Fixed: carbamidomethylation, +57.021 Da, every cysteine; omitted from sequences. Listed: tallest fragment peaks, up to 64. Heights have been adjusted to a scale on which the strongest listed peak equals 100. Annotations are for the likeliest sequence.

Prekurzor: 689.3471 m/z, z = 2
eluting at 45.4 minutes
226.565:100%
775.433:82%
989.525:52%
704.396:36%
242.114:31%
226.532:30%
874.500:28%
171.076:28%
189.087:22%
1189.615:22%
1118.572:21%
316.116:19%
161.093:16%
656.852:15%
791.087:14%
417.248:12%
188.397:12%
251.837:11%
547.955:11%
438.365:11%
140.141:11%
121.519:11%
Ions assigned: 417.248 (y3 +EIR), 704.396 (y6 +TVS), 775.433 (y7 +A), 874.500 (y8 +V), 989.525 (y9 +D), 1118.572 (y10 +E), 1189.615 (y11 +A), 189.087 (b2 +ST), 171.076 (b2-H2O), 242.114 (b3-H2O), 161.093 (a2), 316.116 (int. AED)
Peptide candidates:
1. STAEDVATVSEIR: 0.99
PTMs: none; Monoisotopic mass: 1376.6783 Da; Intensity explained: 62%; Cleavages seen: 7 of 12; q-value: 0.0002; Measured neutral mass: 1376.680 Da; Order not fixed by the main ion series: S1-T2, T8-S10, E11-R13

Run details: Organism of origin: Fervidobacterium gondwanense DSM 13020. The sample: strain: DSM 13020; genome: CP126501. Protease for the digest: trypsin. Run on Orbitrap Exploris 480.